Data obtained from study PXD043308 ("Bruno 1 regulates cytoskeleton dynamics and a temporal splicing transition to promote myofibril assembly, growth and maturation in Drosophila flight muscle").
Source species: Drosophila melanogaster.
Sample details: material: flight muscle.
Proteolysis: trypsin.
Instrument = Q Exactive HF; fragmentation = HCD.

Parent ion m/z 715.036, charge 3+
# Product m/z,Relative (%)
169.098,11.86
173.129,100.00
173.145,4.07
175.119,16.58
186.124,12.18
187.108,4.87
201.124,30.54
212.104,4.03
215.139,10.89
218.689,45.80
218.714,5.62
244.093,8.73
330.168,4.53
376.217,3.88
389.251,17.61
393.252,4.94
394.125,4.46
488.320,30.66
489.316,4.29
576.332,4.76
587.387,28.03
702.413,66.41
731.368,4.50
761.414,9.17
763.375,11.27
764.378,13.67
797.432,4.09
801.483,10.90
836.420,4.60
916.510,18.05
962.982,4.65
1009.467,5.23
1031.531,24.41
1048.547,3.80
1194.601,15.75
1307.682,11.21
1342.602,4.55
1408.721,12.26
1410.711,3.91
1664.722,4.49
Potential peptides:
- SLEGYK[+57.0215]TLYDDVDVVTIR (probable)
Modifications: carbamidomethylation on K6; Theoretical neutral mass: 2142.0845 Da; Protein match: Probable isocitrate dehydrogenase [NAD] subunit alpha, mitochondrial (Idh3a, Q9VWH4); Species: Drosophila melanogaster; Measured neutral mass: 2142.086 Da
What each peak is:
a2: 173.129
y6: 702.413
y4: 488.320
b2: 201.124
y5: 587.387
y9: 1031.531
y8: 916.510
y3: 389.251
y1: 175.119
y10: 1194.601
y12: 1408.721
y3-H2O^2: 186.124
y11: 1307.682
y7: 801.483
TL internal: 215.139
y16-H2O^2: 962.982
b7: 836.420
b11: 1342.602
b3: 330.168
YDD internal: 394.125
y13^2: 797.432